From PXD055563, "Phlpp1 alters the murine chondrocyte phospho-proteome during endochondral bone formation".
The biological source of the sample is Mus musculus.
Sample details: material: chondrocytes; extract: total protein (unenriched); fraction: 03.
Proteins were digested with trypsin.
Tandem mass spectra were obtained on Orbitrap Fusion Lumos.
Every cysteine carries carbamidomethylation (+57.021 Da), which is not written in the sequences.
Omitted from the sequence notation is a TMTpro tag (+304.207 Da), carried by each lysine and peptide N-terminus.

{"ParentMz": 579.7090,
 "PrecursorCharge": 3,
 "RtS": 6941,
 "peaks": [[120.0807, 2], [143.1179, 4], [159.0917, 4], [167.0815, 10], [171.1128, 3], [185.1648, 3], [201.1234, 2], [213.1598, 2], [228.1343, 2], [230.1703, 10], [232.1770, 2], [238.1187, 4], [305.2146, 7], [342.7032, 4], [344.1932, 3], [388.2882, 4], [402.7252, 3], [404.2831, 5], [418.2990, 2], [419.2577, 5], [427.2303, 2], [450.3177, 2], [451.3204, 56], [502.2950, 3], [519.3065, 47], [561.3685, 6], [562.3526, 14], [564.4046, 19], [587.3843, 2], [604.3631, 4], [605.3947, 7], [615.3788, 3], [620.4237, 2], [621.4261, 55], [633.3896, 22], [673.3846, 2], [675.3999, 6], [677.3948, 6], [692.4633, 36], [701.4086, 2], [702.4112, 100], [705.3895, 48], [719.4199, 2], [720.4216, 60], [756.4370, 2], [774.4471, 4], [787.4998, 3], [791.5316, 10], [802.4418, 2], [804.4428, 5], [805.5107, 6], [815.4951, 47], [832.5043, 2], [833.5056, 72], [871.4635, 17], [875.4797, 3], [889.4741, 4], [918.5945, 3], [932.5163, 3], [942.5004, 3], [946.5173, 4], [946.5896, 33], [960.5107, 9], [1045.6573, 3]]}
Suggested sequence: NTISLLVAGLK 99%
Monoisotopic mass: 1736.1057 Da; Bonds covered: 9 of 10; From protein: Cytoplasmic dynein 1 heavy chain 1 (Dync1h1, Q9JHU4); Residues: 797-807; Observed mass: 1736.105 Da
Fragment matches: {"451.3204": "y1", "564.4046": "y2", "621.4261": "y3", "692.4633": "y4", "791.5316": "y5", "419.2577": "b1", "633.3896": "b3", "720.4216": "b4", "833.5056": "b5", "946.5896": "b6", "1045.6573": "b7", "502.2950": "b2-H2O", "615.3788": "b3-H2O", "702.4112": "b4-H2O", "815.4951": "b5-H2O", "605.3947": "a3", "805.5107": "a5", "918.5945": "a6", "143.1179": "int. VA-CO", "171.1128": "int. VA", "185.1648": "int. LV-CO", "201.1234": "int. IS", "213.1598": "int. LV", "228.1343": "int. VAG", "305.2146": "cleaved tag"}